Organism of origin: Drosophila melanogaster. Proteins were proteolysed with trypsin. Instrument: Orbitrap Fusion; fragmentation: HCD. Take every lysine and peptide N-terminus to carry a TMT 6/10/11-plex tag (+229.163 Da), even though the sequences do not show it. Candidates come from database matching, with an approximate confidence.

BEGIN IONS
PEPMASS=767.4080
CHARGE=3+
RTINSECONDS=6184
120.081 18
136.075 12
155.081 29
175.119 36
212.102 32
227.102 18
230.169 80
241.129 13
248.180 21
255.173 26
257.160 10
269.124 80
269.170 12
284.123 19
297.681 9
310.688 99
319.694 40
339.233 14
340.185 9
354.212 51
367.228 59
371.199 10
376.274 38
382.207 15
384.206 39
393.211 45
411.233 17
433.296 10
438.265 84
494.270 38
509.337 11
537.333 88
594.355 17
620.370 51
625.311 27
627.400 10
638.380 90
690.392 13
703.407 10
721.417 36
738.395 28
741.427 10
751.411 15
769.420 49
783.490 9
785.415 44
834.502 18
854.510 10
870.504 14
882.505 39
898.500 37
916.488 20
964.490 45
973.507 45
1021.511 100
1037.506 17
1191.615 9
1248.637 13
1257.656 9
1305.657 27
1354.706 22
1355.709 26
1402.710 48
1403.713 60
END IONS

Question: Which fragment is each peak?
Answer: 136.075 imm Y | 155.081 int PG | 175.119 y1 | 212.102 int PGG | 227.102 int PE | 230.169 intact tag | 257.160 y2-NH3 | 269.124 int PGGG | 269.170 b3^2+ | 284.123 int GPE | 310.688 b4-H2O^2+ | 319.694 b4^2+ | 339.233 a1 | 340.185 int PEL | 367.228 b1 | 382.207 int PGGGI | 384.206 b5-H2O^2+ | 393.211 b5^2+ | 438.265 b2 | 494.270 y4 | 509.337 a3 | 537.333 b3 | 620.370 b4-H2O | 625.311 y5 | 638.380 b4 | 721.417 b5-CH4SO | 738.395 y6 | 785.415 b5 | 834.502 b6-CH4SO | 870.504 a6 | 898.500 b6 | 964.490 y8 | 1021.511 y9 | 1191.615 y11 | 1248.637 y12 | 1305.657 y13 | 1402.710 y14 | 1403.713 y14 isotope

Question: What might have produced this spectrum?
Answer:
1) HAVTM[+15.9949]LPGGGIGPELMGYVR (99%)

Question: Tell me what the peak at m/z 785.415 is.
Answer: The ion b5 accounts for m/z 785.415: the first 5 residues (HAVTM), charge 1+.

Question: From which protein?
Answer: Isocitrate dehydrogenase (NAD(+)) 3 non-catalytic subunit gamma, isoform A (Idh3g, Q8MT18), residues 58 to 77.

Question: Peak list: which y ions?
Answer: y1, y4, y5, y6, y8, y9, y11, y12, y13 and y14.